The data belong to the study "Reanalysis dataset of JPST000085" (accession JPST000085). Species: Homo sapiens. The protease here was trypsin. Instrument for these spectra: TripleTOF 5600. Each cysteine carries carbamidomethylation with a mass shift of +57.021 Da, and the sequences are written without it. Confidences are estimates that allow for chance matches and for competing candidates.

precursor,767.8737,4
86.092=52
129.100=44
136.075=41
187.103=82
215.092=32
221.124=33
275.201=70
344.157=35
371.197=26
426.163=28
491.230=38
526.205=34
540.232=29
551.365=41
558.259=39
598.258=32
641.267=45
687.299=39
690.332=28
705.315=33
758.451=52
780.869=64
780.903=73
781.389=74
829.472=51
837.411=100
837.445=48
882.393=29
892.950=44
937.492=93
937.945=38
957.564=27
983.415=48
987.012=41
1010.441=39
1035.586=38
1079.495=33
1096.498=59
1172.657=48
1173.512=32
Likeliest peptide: DVQNTFYDIVAELGAMEHAQAVDYIKK - 90%
PTMs: none
Share of listed intensity explained: 46%
Cleavages seen: 10 of 26
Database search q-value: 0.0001
Measured neutral mass: 3067.466 Da
Peak identities:
86.092=52 (unassigned)
129.100=44 (unassigned)
136.075=41 (immonium Y)
187.103=82 (unassigned)
215.092=32 (unassigned)
221.124=33 (unassigned)
275.201=70 (unassigned)
344.157=35 (internal QNT)
371.197=26 (internal AELG)
426.163=28 (unassigned)
491.230=38 (internal QNTF)
526.205=34 (unassigned)
540.232=29 (b5-H2O)
551.365=41 (y4)
558.259=39 (b5)
598.258=32 (unassigned)
641.267=45 (unassigned)
687.299=39 (b6-H2O)
690.332=28 (unassigned)
705.315=33 (b6)
758.451=52 (unassigned)
780.869=64 (unassigned)
780.903=73 (y14^2)
781.389=74 (unassigned)
829.472=51 (unassigned)
837.411=100 (unassigned)
837.445=48 (y15^2)
882.393=29 (unassigned)
892.950=44 (y16-H2O^2)
937.492=93 (y17^2)
937.945=38 (unassigned)
957.564=27 (unassigned)
983.415=48 (b8)
987.012=41 (y18^2)
1010.441=39 (unassigned)
1035.586=38 (y9)
1079.495=33 (b9-NH3)
1096.498=59 (b9)
1172.657=48 (y10)
1173.512=32 (unassigned)